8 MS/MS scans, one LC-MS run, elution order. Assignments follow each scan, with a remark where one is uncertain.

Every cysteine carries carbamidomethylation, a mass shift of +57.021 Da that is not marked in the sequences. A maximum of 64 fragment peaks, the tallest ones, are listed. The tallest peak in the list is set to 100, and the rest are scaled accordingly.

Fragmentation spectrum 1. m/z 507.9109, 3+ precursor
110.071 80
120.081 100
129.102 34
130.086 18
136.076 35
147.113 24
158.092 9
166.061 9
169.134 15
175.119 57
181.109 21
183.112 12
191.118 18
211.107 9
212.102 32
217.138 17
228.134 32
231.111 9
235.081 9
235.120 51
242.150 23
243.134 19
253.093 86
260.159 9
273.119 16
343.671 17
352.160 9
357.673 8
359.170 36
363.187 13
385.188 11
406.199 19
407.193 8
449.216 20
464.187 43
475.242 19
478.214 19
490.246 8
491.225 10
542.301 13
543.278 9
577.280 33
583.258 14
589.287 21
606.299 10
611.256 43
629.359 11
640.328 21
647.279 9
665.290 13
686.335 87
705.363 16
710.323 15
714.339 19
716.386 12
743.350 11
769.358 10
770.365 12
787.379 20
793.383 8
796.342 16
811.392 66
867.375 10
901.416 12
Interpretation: HDPNFVPHVDSEK selected as M+1
Estimated confidence: almost certain
Calculated mass: 1519.7056 Da
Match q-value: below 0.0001
From protein: Uncharacterized protein (MEDL_47423, A0A8S3TU63)
Location: 174-186
Taxon: Mytilus edulis
Ion assignments: 147.113 y1, 363.187 y3, 478.214 y4, 577.280 y5, 714.339 y6, 357.673 y6 2+, 811.392 y7, 406.199 y7 2+, 253.093 b2, 464.187 b4, 611.256 b5, 710.323 b6, 129.102 y1-H2O, 130.086 y1-NH3, 793.383 y7-H2O, 235.081 b2-H2O, 583.258 a5, 212.102 internal PN, 235.120 internal PH, 352.160 internal HVD, 359.170 internal PNF, 449.216 internal PHVD, 665.290 internal PHVDSE, 110.071 imm(H), 120.081 imm(F)

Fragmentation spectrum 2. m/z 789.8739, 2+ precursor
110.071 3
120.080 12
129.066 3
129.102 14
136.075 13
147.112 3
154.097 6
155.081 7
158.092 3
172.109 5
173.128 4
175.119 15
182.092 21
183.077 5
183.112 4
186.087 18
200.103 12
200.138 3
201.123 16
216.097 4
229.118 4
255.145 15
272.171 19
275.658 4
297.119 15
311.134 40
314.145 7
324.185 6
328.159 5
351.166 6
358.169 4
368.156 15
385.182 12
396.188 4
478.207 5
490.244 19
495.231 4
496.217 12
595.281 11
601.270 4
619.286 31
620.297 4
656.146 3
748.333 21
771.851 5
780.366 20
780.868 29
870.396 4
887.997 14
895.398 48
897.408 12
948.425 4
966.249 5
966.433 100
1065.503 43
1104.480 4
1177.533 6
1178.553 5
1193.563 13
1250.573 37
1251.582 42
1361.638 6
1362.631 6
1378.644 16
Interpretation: QAQLNGDSSLTDNSK selected as M+1
Estimated confidence: less likely
Ion assignments: 147.112 y1, 966.433 y9, 1250.573 y12, 1378.644 y13, 200.103 b2, 328.159 b3, 129.102 y1-H2O, 948.425 y9-H2O, 182.092 b2-H2O, 183.077 b2-NH3, 311.134 b3-NH3, 595.281 b6-NH3, 172.109 a2, 780.366 parent-H2O 2+, 780.868 parent-NH3 2+, 1251.582 y12 13C

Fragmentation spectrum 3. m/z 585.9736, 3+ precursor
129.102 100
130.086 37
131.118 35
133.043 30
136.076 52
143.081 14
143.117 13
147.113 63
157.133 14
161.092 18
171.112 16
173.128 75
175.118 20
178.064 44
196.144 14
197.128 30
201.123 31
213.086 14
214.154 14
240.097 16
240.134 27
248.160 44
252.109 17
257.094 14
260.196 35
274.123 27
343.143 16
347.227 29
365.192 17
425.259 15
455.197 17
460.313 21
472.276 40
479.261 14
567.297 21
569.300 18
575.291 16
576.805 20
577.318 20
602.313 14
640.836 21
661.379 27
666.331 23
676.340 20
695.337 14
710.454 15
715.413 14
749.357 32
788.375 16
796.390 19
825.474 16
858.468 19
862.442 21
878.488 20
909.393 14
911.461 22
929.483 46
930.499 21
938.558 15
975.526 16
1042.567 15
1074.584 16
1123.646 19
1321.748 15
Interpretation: ICCPTGQLDHIIVTK selected as M+1
Estimated confidence: almost certain
Calculated mass: 1753.8855 Da
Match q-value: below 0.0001
From protein: Methyltransferase-like protein 17, mitochondrial (MEDL_7524, A0A8S3QBD3)
Location: 428-442
Taxon: Mytilus edulis
Ion assignments: 147.113 y1, 248.160 y2, 347.227 y3, 460.313 y4, 710.454 y6, 825.474 y7, 938.558 y8, 1123.646 y10, 1321.748 y12, 661.379 y12 2+, 274.123 b2, 129.102 y1-H2O, 130.086 y1-NH3, 796.390 b14-NH3 2+, 479.261 internal LDHI, 133.043 imm(C(cam))

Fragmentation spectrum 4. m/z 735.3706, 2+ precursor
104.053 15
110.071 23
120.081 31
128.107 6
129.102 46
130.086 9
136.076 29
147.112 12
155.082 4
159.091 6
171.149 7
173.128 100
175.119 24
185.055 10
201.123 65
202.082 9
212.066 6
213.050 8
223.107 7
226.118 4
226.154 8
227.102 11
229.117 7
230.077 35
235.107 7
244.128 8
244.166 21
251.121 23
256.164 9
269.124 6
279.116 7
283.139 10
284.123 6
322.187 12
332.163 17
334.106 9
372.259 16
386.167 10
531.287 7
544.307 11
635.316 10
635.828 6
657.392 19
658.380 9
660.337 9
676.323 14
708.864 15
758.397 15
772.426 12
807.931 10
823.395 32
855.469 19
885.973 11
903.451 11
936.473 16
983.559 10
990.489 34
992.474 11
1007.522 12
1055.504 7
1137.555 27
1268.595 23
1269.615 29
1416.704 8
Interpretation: TVMFSMDLGDKPK selected as M+1
Estimated confidence: highly likely
Calculated mass: 1467.7102 Da
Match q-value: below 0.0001
From protein: TMED2 (MEDL_67900, A0A8S3VIF2)
Location: 108-120
Taxon: Mytilus edulis
Ion assignments: 147.112 y1, 244.166 y2, 372.259 y3, 544.307 y5, 657.392 y6, 903.451 y8, 990.489 y9, 1137.555 y10, 1268.595 y11, 201.123 b2, 332.163 b3, 129.102 y1-H2O, 130.086 y1-NH3, 226.154 y2-H2O, 173.128 a2, 229.117 internal DL, 235.107 internal FS, 244.128 internal DK, 251.121 internal MF-CO, 279.116 internal MF, 334.106 internal SMD, 104.053 imm(M), 120.081 imm(F)

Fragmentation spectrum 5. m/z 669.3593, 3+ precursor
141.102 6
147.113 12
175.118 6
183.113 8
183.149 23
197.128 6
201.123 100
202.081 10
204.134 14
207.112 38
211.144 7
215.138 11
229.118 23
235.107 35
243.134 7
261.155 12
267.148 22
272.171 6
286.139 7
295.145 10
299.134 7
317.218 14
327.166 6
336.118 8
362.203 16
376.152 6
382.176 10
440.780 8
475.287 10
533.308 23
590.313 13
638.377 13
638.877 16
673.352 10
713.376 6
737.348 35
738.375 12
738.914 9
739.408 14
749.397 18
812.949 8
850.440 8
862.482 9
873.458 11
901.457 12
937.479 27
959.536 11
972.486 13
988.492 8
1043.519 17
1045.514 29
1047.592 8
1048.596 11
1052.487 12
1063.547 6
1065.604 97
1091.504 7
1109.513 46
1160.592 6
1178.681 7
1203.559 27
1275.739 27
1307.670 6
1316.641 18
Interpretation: YAFFSNPIPVRPSPDLGK selected as M+1
Estimated confidence: highly likely
Calculated mass: 2004.0469 Da
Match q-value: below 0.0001
From protein: ABCC9 (MEDL_63828, A0A8S3VBW3)
Location: 112-129
Taxon: Mytilus edulis
Ion assignments: 147.113 y1, 204.134 y2, 317.218 y3, 713.376 y7, 1065.604 y10, 533.308 y10 2+, 1178.681 y11, 1275.739 y12, 638.377 y12 2+, 738.914 y14 2+, 235.107 b2, 382.176 b3, 1047.592 y10-H2O, 207.112 a2, 286.139 internal DLG, 299.134 internal SNP, 638.877 y12 2+ 13C, 1048.596 y10-H2O 13C

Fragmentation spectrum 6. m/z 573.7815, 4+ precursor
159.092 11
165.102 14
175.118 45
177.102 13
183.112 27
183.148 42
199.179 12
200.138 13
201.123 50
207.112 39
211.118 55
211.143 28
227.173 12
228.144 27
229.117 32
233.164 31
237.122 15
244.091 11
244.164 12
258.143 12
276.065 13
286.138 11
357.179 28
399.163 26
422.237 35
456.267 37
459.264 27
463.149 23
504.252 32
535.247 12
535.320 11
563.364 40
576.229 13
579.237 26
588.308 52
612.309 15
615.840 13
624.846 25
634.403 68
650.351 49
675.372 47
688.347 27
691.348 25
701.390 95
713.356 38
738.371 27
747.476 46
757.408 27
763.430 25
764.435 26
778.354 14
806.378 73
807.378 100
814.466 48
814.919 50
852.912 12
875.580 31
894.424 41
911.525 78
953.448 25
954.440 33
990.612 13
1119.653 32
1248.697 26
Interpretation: LDGAFCDYTEEDKLAFLKR selected as M+1
Estimated confidence: almost certain
Calculated mass: 2290.0940 Da
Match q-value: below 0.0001
From protein: Udp (MEDL_37939, A0A8S3SUU6)
Location: 219-237
Taxon: Mytilus edulis
Ion assignments: 175.118 y1, 563.364 y4, 634.403 y5, 747.476 y6, 875.580 y7, 990.612 y8, 1119.653 y9, 1248.697 y10, 624.846 y10 2+, 675.372 y11 2+, 894.424 y14 2+, 688.347 y17 3+, 229.117 b2, 286.138 b3, 357.179 b4, 504.252 b5, 200.138 y3-NH3 2+, 615.840 y10-H2O 2+, 201.123 a2, 258.143 a3, 244.091 internal DGA

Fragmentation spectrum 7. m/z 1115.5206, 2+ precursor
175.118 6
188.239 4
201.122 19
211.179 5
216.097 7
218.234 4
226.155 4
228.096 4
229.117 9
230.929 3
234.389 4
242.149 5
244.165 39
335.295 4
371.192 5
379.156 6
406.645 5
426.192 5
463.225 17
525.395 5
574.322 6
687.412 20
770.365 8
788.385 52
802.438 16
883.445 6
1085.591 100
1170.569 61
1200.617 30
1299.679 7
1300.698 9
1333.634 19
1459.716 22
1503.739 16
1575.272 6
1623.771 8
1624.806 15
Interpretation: DISQYYCVDPSVDINTIAR selected as M+1
Estimated confidence: more likely than not
Lower-ranked matches: DISQ(deam)YYCVDPSVDINTIAR (less likely)
The extra dalton could be deamidation or an isotope peak.
From protein: Methyltransferase-like protein 17, mitochondrial (MEDL_7524, A0A8S3QBD3)
Location: 233-251
Taxon: Mytilus edulis
Ion assignments for the first candidate: 175.118 y1, 687.412 y6, 802.438 y7, 1085.591 y10, 1200.617 y11, 1299.679 y12, 1459.716 y13, 229.117 b2, 426.192 b4-H2O, 201.122 a2, 216.097 internal SQ

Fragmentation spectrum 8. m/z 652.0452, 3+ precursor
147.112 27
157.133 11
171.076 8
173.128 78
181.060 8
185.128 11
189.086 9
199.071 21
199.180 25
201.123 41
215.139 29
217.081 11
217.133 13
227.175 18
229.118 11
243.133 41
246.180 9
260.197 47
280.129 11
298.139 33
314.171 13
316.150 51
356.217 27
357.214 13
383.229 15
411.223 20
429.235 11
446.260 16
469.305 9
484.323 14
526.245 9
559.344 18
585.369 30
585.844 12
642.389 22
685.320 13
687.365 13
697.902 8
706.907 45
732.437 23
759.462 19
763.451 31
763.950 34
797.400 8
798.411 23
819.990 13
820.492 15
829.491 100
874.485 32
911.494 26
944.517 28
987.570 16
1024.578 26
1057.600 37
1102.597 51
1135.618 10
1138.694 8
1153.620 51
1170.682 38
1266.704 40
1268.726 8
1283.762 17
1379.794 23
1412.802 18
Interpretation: ALELEATSPIVPFTVIPR selected as M+1
Estimated confidence: highly likely
Calculated mass: 1952.0983 Da
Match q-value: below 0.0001
From protein: TTC7 (MEDL_64937, A0A8S3VAK3)
Location: 779-796
Taxon: Mytilus edulis
Ion assignments: 484.323 y4, 585.369 y5, 732.437 y6, 829.491 y7, 1138.694 y10, 185.128 b2, 314.171 b3, 1379.794 y13-H2O, 797.400 b8-H2O, 157.133 a2, 798.411 b8-H2O 13C

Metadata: The sample was obtained from Mytilus edulis. Sample conditions: material: digestive gland mitochondria; extract: phosphoprotein enrichment; treatment: hypoxia-reoxygenation (10 min anoxia, 15 min reoxygenation). Enzyme: trypsin. Source instrument: Q Exactive.